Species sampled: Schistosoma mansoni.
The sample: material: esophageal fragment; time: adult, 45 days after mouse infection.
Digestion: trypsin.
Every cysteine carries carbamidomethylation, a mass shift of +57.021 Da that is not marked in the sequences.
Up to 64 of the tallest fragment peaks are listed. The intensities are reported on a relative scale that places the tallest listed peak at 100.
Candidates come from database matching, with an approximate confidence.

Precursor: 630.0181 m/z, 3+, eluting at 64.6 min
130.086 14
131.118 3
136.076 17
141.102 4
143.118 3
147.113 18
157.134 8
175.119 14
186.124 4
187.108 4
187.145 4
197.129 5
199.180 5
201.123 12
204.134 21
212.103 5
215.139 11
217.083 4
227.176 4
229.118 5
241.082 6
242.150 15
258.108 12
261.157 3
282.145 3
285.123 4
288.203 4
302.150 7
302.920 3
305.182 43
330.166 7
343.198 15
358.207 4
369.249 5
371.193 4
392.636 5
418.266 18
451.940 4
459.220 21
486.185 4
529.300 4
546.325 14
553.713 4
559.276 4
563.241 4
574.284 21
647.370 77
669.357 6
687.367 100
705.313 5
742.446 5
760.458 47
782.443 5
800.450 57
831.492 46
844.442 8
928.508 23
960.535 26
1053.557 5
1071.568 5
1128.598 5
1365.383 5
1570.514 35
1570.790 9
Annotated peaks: 130.086 -> y_1-NH3 | 147.113 -> y_1 | 186.124 -> y_2-H2O | 187.108 -> y_2-NH3 | 187.145 -> internal LT-CO | 197.129 -> internal LT-H2O | 199.180 -> internal LL-CO | 201.123 -> y_4-NH3++ | 204.134 -> y_2 | 215.139 -> internal LT | 217.083 -> internal SE | 227.176 -> internal LL | 242.150 -> internal LQ | 258.108 -> internal QE | 305.182 -> y_3 | 330.166 -> internal SEL | 343.198 -> internal LTQ | 358.207 -> b_3 | 371.193 -> internal LQE | 418.266 -> y_4 | 529.300 -> y_5-NH3 | 546.325 -> y_5 | 574.284 -> b_5 | 647.370 -> y_6 | 669.357 -> b_6-H2O | 687.367 -> b_6 | 742.446 -> y_7-H2O | 760.458 -> y_7 | 782.443 -> b_7-H2O | 800.450 -> b_7 | 831.492 -> y_8 | 928.508 -> b_8 | 960.535 -> y_9 | 1071.568 -> y_10-NH3 | 1128.598 -> b_10
Putative IDs: {"KTQSELLQEALTQITGK": "99%"}
Elemental formula: C81H142N22O29; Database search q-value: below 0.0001; Taxon: Schistosoma mansoni; Order not fixed by the main ion series: K1-Q3, S4-E5